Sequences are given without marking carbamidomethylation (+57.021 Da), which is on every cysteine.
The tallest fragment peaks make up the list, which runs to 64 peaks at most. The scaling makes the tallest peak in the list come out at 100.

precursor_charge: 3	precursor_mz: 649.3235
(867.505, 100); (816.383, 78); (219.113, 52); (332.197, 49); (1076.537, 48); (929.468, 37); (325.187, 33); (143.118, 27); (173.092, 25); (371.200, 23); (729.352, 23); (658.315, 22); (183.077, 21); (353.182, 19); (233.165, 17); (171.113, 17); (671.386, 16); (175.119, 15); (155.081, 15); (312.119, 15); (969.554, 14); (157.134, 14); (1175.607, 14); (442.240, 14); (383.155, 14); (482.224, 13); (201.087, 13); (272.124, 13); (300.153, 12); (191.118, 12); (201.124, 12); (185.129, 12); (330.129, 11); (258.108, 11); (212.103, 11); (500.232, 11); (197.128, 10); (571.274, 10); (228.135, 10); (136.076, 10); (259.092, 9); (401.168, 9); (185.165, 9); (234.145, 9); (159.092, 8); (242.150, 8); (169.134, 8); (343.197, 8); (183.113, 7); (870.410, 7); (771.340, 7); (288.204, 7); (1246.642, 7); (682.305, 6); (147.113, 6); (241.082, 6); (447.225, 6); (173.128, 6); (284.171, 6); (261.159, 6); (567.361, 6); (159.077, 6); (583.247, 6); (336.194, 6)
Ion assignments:
- 147.113: y1
- 234.145: y2
- 371.200: y3
- 442.240: y4
- 658.315: y6
- 729.352: y7
- 816.383: y8
- 929.468: y9
- 1076.537: y10
- 1175.607: y11
- 1246.642: y12
- 201.087: b2
- 258.108: b3
- 500.232: b5
- 183.077: b2-18
- 353.182: b4-18
- 482.224: b5-18
- 682.305: b7-18
- 173.092: a2
- 143.118: internal-GL-28
- 159.077: internal-SA
- 171.113: internal-GL
- 173.128: internal-IS-28
- 183.113: internal-IS-18
- 201.124: internal-IS
- 233.165: internal-FI-28
- 241.082: internal-EE-18
- 242.150: internal-AGL
- 259.092: internal-EE
- 261.159: internal-FI
- 272.124: internal-EAA
- 300.153: internal-GLE
- 312.119: internal-EEA-18
- 330.129: internal-EEA
- 401.168: internal-EEAA
What it could be: {"EAGLEEAAVFISASEAHSK": 0.99}
Mods: none
Monoisotopic mass: 1944.9429 Da
Precursor mass error: +3.0 ppm
Intensity explained: 55%
Protein: Hydroxymethylglutaryl-CoA lyase (MXAN_3753, Q1D5Y8)

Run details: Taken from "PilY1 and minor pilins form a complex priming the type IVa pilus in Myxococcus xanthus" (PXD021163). Sampled organism(s): Myxococcus xanthus DK 1622. Recorded for this sample: strain: DK1622 derivative. Enzymatic digestion was performed using trypsin. Spectra were acquired on Q Exactive.